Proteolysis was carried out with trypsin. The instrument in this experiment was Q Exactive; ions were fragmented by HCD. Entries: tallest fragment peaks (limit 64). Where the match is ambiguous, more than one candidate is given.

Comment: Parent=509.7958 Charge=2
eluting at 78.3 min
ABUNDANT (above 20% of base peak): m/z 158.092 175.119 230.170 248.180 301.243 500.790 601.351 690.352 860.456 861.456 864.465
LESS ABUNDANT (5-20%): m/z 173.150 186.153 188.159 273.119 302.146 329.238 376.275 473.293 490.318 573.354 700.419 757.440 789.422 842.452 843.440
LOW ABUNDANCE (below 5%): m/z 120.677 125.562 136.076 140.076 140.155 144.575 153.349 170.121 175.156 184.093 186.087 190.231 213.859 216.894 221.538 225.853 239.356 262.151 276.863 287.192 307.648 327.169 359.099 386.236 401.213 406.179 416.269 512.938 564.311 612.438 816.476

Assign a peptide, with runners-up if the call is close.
{"(tmt)-VSGQVGSR": "99%"}

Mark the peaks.
ion	m/z
y1	175.119
y2	262.151
y7	690.352
b1	329.238
b2	416.269
b3	473.293
b4	601.351
b5	700.419
b6	757.440
y1-NH3	158.092
y3-NH3	302.146
y4-NH3	401.213
a1	301.243
a4	573.354
precursor-H2O++	500.790
int SGQ	273.119
intact tag	230.170

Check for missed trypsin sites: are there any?
The peptide contains none.

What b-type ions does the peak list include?
b1, b2, b3, b4, b5 and b6.

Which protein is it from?
E3 ubiquitin-protein ligase MIB1 (MIB1, Q86YT6), residues 797 to 804.

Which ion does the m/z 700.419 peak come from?
You are looking at b5 at m/z 700.419, which corresponds to the first 5 residues (VSGQV), charge 1+.